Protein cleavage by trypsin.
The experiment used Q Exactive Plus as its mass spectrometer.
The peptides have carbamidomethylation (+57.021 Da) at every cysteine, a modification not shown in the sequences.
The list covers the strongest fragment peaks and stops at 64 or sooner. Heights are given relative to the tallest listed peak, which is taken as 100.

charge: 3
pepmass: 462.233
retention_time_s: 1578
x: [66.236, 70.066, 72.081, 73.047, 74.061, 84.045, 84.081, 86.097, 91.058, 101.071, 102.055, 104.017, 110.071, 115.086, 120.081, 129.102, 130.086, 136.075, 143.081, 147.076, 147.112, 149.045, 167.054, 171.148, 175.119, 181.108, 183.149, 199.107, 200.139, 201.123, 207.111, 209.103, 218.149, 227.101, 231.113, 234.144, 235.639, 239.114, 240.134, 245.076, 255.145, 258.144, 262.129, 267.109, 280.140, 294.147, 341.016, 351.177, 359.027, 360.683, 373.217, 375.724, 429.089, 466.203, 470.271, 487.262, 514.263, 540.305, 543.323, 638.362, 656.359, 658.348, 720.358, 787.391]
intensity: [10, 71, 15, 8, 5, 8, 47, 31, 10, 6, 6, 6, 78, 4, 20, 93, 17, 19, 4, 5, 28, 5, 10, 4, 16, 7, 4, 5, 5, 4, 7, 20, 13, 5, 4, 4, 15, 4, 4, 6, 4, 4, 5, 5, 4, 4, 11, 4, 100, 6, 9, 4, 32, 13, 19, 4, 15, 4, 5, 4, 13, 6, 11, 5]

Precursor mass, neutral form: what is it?
Computed: 1383.677 Da. Method: (m/z − 1.00728) × 3.

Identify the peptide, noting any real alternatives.
1. HAAADAKPESLM(+15.99)K	99%

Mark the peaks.
y1+ +K at 147.11; y1++ at 74.06; y2+ +M(+15.99) at 294.15; y6+ at 720.36; y6++ at 360.68; b2+ +HA at 209.10; b3+ +A at 280.14; b4+ +A at 351.18; b5+ +D at 466.20; y1-H2O+ at 129.10; y1-NH3+ at 130.09; y6-CH4SO+ at 656.36; b3-H2O+ at 262.13; a2+ at 181.11; immonium P at 70.07; immonium E-H2O at 84.05; immonium K-NH3 at 84.08; immonium L/I at 86.10; immonium E at 102.06; immonium H at 110.07

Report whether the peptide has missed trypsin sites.
Zero.

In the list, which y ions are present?
y1, y2 and y6.

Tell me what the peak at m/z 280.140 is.
That's b3+ at m/z 280.140, in other words the first 3 residues (HAA), charge 1+.